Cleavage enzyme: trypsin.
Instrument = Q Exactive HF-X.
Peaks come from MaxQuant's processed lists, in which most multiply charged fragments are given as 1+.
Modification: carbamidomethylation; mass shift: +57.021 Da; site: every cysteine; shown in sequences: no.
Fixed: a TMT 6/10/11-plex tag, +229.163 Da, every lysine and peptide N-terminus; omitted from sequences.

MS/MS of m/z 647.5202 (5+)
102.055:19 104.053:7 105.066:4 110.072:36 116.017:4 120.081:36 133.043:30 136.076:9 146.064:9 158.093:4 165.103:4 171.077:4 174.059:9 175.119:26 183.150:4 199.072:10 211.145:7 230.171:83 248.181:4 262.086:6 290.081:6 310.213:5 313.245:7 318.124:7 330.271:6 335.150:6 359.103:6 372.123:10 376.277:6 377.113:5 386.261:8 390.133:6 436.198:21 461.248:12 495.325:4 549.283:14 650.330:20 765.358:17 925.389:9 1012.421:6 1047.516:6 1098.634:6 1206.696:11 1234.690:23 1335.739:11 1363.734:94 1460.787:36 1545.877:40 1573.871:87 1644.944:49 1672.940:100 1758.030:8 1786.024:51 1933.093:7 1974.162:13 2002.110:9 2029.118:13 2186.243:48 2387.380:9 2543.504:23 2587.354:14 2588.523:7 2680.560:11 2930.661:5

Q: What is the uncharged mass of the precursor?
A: 3232.565 Da [(m/z − 1.00728) × 5].

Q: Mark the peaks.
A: 175.119: y1 +R, 335.150: y2 +C, 436.198: y3 +T, 549.283: y4 +L, 650.330: y5 +T, 765.358: y6 +D, 925.389: y7 +C, 1012.421: y8 +S, 1234.690: b6, 1363.734: b7 +E, 1460.787: b8 +P, 1573.871: b9 +L, 1672.940: b10 +V, 1786.024: b11 +L, 1933.093: b12 +F, 158.093: y1-NH3, 318.124: y2-NH3, 1206.696: a6, 1335.739: a7, 1545.877: a9, 1644.944: a10, 1758.030: a11, 183.150: int PL-CO, 211.145: int PL, 262.086: int TC, 290.081: int CE, 310.213: int PLV, 359.103: int CES-H2O, 377.113: int CES, 495.325: int HK, 102.055: E immonium, 110.072: H immonium, 120.081: F immonium, 133.043: C(cam) immonium, 230.171: cleaved tag

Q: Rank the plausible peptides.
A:
- CNVHKHEPLVLFCESCDTLTCR (99%)

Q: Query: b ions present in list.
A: b6, b7, b8, b9, b10, b11 and b12.